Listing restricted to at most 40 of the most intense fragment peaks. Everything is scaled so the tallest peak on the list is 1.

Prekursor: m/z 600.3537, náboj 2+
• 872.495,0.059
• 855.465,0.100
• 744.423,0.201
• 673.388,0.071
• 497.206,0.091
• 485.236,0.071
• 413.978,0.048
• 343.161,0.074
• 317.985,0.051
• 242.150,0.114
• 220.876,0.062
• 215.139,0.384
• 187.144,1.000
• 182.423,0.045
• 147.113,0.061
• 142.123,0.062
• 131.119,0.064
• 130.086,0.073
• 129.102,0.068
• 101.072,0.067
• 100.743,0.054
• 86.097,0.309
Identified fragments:
86.097  Imm-L/I
101.072  Imm-Q
129.102  y1-H2O
130.086  y1-NH3
147.113  y1
187.144  a2
215.139  b2
242.150  int LQ
343.161  int NEV
673.388  y6
744.423  y7
855.465  y8-NH3
Leading candidate: TILQAANEVIK 0.99
Mods: none
Elemental formula: C53H94N14O17
Calculated mass: 1198.6921 Da
Mass error: +0.6 ppm
Bond coverage: 4 of 10
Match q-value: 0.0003
Neutral mass: 1198.693 Da

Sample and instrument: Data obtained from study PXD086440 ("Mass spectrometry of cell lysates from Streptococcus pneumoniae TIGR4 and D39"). Species in the dataset: Streptococcus pneumoniae TIGR4 and Streptococcus pneumoniae D39. Peptides were produced with trypsin as the protease. The instrument was Q Exactive HF.